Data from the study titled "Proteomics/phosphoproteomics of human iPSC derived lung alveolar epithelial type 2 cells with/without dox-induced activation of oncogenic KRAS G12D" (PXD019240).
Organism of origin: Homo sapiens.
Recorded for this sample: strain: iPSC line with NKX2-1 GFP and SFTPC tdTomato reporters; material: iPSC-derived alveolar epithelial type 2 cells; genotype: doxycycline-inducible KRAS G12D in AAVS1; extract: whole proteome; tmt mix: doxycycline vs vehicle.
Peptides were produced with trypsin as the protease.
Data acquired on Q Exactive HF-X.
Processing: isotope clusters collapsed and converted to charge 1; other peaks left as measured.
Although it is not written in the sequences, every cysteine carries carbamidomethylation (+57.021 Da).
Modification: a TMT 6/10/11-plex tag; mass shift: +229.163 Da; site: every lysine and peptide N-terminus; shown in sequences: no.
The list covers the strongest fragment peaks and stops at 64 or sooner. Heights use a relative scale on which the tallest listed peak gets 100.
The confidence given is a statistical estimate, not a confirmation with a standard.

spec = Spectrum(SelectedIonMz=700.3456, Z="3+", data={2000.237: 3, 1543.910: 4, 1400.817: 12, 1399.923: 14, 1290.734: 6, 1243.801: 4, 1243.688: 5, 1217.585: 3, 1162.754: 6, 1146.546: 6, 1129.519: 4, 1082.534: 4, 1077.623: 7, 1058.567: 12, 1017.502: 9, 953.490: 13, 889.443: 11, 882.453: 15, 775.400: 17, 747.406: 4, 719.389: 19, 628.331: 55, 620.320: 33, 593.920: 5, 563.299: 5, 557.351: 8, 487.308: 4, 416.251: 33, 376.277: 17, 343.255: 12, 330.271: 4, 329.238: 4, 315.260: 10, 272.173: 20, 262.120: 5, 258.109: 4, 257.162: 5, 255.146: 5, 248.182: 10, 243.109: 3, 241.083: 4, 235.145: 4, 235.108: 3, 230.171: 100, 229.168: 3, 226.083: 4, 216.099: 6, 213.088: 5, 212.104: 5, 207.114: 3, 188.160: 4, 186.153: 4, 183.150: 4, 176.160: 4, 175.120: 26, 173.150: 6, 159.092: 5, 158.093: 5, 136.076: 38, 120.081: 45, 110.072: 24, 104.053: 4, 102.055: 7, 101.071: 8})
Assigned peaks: y1 at 175.120; y5 at 563.299; y6 at 620.320; y7 at 719.389; y8 at 882.453; y9 at 953.490; y10 at 1082.534; b1 at 416.251; b3 at 628.331; b4 at 775.400; b5 at 889.443; b6 at 1017.502; b7 at 1146.546; b8 at 1217.585; y1-NH3 at 158.093; y2-NH3 at 257.162; b7-NH3 at 1129.519; a4 at 747.406; internal-AY-CO at 207.114; internal-PD at 213.088; internal-GGT at 216.099; internal-AY at 235.108; internal-NQ at 243.109; internal-QE at 258.109; internal-FN at 262.120; imm Q at 101.071; imm E at 102.055; imm M at 104.053; imm F at 120.081; imm Y at 136.076; imm W at 159.092; tag ion at 230.171
Matches:
#1 WPDFNQEAYVGGTMVR (99%)
PTMs: only the fixed ones
Chemical formula: C92[13C]4H140N23[15N]O27S
Monoisotopic mass: 2098.0145 Da
Precursor mass error: +0.2 ppm
Intensity explained: 68%
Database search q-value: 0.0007
Protein match: Polypeptide N-acetylgalactosaminyltransferase 2 (GALNT2, Q10471)
Protein positions: 78-93
Taxon: Homo sapiens
Order not fixed by the main ion series: P2-D3, G12-V15